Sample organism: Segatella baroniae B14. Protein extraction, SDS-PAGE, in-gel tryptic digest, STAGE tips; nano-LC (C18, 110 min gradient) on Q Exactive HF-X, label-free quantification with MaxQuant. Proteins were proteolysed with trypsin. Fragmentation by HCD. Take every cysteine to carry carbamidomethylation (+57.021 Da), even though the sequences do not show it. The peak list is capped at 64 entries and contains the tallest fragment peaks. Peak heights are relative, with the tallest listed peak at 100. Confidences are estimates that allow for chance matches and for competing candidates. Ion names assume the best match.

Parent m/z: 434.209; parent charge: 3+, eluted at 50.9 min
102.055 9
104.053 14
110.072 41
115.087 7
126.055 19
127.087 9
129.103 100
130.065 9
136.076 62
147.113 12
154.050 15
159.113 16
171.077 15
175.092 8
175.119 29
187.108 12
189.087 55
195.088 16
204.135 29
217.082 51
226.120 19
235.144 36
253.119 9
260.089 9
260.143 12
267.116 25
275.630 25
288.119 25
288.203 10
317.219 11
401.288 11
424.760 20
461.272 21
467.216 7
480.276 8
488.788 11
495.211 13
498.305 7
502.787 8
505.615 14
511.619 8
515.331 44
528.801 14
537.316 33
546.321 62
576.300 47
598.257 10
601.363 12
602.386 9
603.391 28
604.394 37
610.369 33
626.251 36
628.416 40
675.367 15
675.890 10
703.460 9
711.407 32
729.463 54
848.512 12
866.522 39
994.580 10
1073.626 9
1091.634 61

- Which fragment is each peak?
  104.053 immonium M; 110.072 immonium H; 129.103 y1-18; 147.113 y1; 159.113 y3^2; 187.108 y2-17; 195.088 b2; 204.135 y2; 317.219 y3; 461.272 y5; 467.216 a5; 495.211 b5; 576.300 y6; 598.257 a6; 626.251 b6; 675.367 y7

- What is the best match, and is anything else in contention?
  GHGGWMVDGSIGK (firm, 99%)
Probably co-isolated: VSEAMKPQHTLNLLR [z=4] - 175.119 y1; 288.203 y2; 401.288 y3; 515.331 y4; 628.416 y5; 729.463 y6; 866.522 y7; 994.580 y8; 1091.634 y9